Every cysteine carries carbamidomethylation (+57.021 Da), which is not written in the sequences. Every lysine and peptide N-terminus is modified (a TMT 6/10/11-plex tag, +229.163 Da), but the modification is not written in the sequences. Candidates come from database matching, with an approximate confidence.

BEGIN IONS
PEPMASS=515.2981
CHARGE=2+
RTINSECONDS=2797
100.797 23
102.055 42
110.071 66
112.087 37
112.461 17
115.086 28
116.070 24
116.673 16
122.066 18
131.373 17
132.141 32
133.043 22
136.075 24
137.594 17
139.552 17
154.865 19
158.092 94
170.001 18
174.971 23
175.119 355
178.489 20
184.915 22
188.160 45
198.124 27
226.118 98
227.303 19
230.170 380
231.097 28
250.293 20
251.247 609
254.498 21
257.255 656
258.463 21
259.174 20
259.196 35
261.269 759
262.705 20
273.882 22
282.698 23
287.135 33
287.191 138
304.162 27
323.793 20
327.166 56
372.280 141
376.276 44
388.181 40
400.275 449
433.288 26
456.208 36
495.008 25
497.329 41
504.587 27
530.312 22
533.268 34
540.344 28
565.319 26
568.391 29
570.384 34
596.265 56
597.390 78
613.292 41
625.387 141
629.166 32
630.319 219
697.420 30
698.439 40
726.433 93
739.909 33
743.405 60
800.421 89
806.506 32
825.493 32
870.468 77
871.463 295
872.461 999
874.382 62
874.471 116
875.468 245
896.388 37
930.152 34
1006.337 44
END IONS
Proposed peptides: {"GLPQTER": 0.99}
Mods: only the fixed ones | Calculated monoisotopic mass: 1028.5817 Da | Mass error: -0.1 ppm | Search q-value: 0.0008 | Measured neutral mass: 1028.582 Da
Peak labels: 175.119 (y(1) +R), 304.162 (y(2) +E), 533.268 (y(4) +QT), 630.319 (y(5) +P), 743.405 (y(6) +L), 287.191 (b(1) +G), 400.275 (b(2) +L), 497.329 (b(3) +P), 625.387 (b(4) +Q), 726.433 (b(5) +T), 158.092 (y(1)-NH3), 287.135 (y(2)-NH3), 388.181 (y(3)-NH3), 613.292 (y(5)-NH3), 259.196 (a(1)), 372.280 (a(2)), 597.390 (a(4)), 698.439 (a(5)), 327.166 (int. PQT), 456.208 (int. PQTE), 102.055 (immonium E), 112.087 (immonium R-NH3), 230.170 (whole tag)

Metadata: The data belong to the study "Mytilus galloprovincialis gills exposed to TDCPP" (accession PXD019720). Material from Mytilus galloprovincialis was analysed. Mediterranean mussels were exposed for 7 and 28 days to seawater (control), an acetone solvent control, or 10 µg/L of the flame retardant TDCPP, and their gill proteomes were compared. Gill protein pools from the six treatments were labelled with TMT 6-plex, with one pool per treatment in each of three multiplexed experiments. Each experiment was split into eight high-pH reversed-phase fractions. Recorded for this sample: run type: fraction series; material: gills; mixed conditions: control, solvent control (acetone) and TDCPP 10 µg/L at 7 and 28 days; extract: high pH reversed-phase peptide fraction; fraction: fraction 3. Digestion enzyme: trypsin. Run on LTQ Orbitrap Elite.